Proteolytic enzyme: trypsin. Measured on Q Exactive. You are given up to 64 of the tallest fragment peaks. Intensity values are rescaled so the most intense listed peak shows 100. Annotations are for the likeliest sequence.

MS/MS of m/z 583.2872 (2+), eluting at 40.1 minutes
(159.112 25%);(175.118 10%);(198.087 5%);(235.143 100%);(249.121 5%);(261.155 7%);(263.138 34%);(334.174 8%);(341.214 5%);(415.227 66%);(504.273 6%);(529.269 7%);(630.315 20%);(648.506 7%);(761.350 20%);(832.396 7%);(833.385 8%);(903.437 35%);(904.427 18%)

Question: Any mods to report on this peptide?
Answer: No.

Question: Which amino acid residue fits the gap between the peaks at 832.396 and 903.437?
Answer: It works out to 71.041, which fits alanine (A) (residue mass 71.037).

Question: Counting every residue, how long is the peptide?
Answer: A total of 12 residues.

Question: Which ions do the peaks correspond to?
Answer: 261.155 y3+, 415.227 y5+, 630.315 y7+, 761.350 y8+, 832.396 y9+, 903.437 y10+, 263.138 b2+, 334.174 b3+, 235.143 a2+

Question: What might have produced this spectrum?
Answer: YVAAMNTPGGGK
ID confidence: very high, 99%

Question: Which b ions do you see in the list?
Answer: b2 and b3.